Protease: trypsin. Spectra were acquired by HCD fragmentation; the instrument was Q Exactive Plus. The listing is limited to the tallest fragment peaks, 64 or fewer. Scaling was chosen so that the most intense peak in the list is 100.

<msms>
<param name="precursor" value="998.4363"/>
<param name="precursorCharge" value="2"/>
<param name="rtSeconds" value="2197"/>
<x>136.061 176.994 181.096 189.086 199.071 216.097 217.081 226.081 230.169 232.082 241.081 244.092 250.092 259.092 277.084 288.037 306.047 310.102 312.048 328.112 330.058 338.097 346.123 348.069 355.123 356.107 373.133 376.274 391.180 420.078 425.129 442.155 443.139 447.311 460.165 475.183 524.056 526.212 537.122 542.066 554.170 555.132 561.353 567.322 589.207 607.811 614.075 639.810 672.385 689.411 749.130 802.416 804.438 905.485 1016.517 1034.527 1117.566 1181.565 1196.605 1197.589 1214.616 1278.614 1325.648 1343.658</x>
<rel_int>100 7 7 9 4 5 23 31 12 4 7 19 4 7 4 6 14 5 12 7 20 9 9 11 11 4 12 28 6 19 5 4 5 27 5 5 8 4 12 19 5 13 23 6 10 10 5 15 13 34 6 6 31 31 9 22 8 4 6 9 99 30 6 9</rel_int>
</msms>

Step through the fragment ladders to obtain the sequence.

Precursor m/z = 998.4363, charge = 2+, neutral mass = 1994.858 Da.

y series, C-terminal end first, starting from the mass of water plus a proton (19.018):
y1 376.274: +357.256 = K(+229.16)
y2 447.311: +71.037 = A
y3 561.353: +114.042 = N
y4 689.411: +128.058 = Q
y5 804.438: +115.027 = D
y6 905.485: +101.047 = T
y7 1034.527: +129.042 = E
y8 1181.565: +147.038 = M(+15.99)
y9 1278.614: +97.049 = P
Difference between MH+ and the last y ion: 717.25 = a stretch that the mass alone does not identify

Series: b; read from: N-terminus; start: a proton (1.007):
b2 217.081: +216.074 = a gap that could be D + T, or E + S
b3 346.123: +129.042 = E
b4 460.165: +114.042 = N
b5 589.207: +129.042 = E

Across the two ladders, b 589.207 to the complement of y 1278.614: 129.05 = E

These steps get as far as [216.074 Da]ENEEPM[Oxidation]ETDQNAK[TMT6plex], leaving the gaps open.

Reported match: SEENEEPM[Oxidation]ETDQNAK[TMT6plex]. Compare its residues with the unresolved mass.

216.074 = SE (calculated 216.075)
The whole peptide comes to 1994.858 Da, against 1994.858 measured.

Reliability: 99%
Ion assignments: a2 189.09, b2-H2O 199.07, b2 217.08, tag ion 230.17, b3-H2O 328.11, b3 346.12, int(EEN-H2O) 355.12, int(EEN) 373.13, y1 376.27, b4-H2O 442.16, b4-NH3 443.14, y2 447.31, b4 460.17, int(PM[Oxidation]ET) 475.18, y3 561.35, b5 589.21, y9-CH4SO²⁺ 607.81, y9²⁺ 639.81, y4-NH3 672.39, y4 689.41, y5 804.44, y6 905.49, y7-H2O 1016.52, y7 1034.53, y8-CH4SO 1117.57, y8 1181.57, y9-CH4SO 1214.62, y9 1278.61, y10-CH4SO 1343.66